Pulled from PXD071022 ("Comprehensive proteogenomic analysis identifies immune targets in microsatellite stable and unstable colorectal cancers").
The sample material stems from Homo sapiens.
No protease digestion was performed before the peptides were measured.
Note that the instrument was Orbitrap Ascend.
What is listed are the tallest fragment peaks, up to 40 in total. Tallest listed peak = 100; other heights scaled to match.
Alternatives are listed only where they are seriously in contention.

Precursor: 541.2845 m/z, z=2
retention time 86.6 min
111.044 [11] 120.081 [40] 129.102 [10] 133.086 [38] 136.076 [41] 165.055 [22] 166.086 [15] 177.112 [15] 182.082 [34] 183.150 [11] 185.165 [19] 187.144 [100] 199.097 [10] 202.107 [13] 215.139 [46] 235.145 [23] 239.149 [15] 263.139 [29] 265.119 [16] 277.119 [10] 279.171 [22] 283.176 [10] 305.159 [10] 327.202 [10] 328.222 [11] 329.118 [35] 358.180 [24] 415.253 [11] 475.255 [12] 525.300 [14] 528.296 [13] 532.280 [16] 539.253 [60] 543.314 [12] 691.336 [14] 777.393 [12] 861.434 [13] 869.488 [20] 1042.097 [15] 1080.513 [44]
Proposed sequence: TILSQPLM(+15.99)Y
Certainty: 99%
Chemical formula: C49H80N10O15S
Calculated monoisotopic mass: 1080.5525 Da
Share of listed intensity explained: 48%
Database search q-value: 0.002
Protein match: Mitochondrial carrier homolog 2 (MTCH2, Q9Y6C9)
Position in protein: 15-23
Observed mass: 1080.554 Da
Identified fragments: 136.076 -> Imm-Y; 182.082 -> y1; 187.144 -> a2; 215.139 -> b2; 265.119 -> y2-CH4SO; 328.222 -> b3; 329.118 -> y2; 358.180 -> internal PLM(+15.99); 415.253 -> b4; 475.255 -> y4-CH4SO; 525.300 -> b5-H2O; 532.280 -> precursor-H2O++; 539.253 -> y4; 543.314 -> b5